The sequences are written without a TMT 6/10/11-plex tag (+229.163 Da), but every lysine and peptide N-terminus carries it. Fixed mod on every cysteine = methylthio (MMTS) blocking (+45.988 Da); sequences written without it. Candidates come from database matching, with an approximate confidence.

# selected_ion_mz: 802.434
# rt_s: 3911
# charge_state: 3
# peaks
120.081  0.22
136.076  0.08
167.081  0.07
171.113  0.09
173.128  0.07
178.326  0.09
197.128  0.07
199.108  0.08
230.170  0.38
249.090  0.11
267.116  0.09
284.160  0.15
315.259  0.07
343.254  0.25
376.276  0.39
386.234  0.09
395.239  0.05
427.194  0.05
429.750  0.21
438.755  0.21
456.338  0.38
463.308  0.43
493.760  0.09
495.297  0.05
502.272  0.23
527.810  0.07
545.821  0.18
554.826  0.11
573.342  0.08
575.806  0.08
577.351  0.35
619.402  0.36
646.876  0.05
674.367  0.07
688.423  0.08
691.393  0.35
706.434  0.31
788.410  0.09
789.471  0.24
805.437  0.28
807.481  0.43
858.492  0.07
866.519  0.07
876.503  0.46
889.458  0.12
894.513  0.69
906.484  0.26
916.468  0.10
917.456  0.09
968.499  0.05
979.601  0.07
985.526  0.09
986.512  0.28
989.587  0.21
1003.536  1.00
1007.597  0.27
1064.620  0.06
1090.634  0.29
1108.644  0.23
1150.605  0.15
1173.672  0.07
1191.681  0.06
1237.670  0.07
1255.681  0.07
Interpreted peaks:
immonium F 120.081
immonium Y 136.076
internal PT-28 171.113
internal PT 199.108
intact tag 230.170
internal TM(ox) 249.090
a1 315.259
b1 343.254
y1 376.276
internal PTNN 427.194
b2 456.338
y2 463.308
y7-17^2 493.760
y7^2 502.272
y8^2 575.806
y3 577.351
b3 619.402
y4-17 674.367
b4-18 688.423
y4 691.393
b4 706.434
y5-17 788.410
b5-18 789.471
y5 805.437
b5 807.481
a6 866.519
b6-18 876.503
y6-17 889.458
b6 894.513
y6 906.484
a7 979.601
y7-18 985.526
y7-17 986.512
b7-18 989.587
y7 1003.536
b7 1007.597
b8-18 1090.634
b8 1108.644
y8 1150.605
b9-64 1191.681
b9-18 1237.670
b9 1255.681
Proposed sequence: LIYSTSLTM(ox)FPTNNNSK
Estimated probability: 99%
Not ruled out: none in contention
PTMs: oxidation on M9
Explained intensity: 83%
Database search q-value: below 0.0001
Precursor neutral mass: 2404.280 Da
Order not shown by the fragments: none

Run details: Sample: Mus musculus. Conditions of this sample: strain: C57BL/6J; material: quadriceps muscle; extract: TiO2 phosphopeptide enrichment (acetyl-lysine flow-through); sex: male; mixed groups: young, aged, aged + Corylin, pooled reference. Proteins were subjected to digestion with trypsin. Instrument | Orbitrap Fusion Lumos.